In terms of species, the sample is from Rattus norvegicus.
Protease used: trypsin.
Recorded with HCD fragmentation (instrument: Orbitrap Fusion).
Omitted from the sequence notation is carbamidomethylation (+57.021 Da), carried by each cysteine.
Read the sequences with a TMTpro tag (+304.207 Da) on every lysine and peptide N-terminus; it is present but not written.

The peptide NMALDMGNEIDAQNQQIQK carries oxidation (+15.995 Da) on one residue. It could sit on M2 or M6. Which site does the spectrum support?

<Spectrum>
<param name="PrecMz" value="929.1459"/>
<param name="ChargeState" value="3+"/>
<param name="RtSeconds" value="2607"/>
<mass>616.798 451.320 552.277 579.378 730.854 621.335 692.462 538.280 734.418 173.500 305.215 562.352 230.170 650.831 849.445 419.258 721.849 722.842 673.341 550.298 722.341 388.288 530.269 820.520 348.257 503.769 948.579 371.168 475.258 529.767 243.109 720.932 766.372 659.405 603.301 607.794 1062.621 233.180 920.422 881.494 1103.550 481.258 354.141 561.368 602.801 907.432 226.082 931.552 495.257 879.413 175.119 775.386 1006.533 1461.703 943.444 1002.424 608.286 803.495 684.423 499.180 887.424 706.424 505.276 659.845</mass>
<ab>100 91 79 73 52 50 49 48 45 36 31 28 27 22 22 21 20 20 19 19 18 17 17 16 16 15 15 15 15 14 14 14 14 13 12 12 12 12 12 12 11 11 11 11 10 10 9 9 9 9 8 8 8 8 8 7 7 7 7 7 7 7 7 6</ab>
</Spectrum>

On the basis of b3 at 621.335, b4 at 734.418 and b5 at 849.445, the site that fits is M6, not M2. The modification is on M6: NMALDM[+15.9949]GNEIDAQNQQIQK.

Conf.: highly likely
Peaks accounted for: y1 = 451.320, y2 = 579.378, y3 = 692.462, y4 = 820.520, y5 = 948.579, y6 = 1062.621, b1 = 419.258, b2 = 550.298, b3 = 621.335, b4 = 734.418, b5 = 849.445, y2-H2O = 561.368, y2-NH3 = 562.352, y4-NH3 = 803.495, y5-NH3 = 931.552, b8-CH4SO = 1103.550, a4 = 706.424, internal QNQ = 371.168, whole tag = 305.215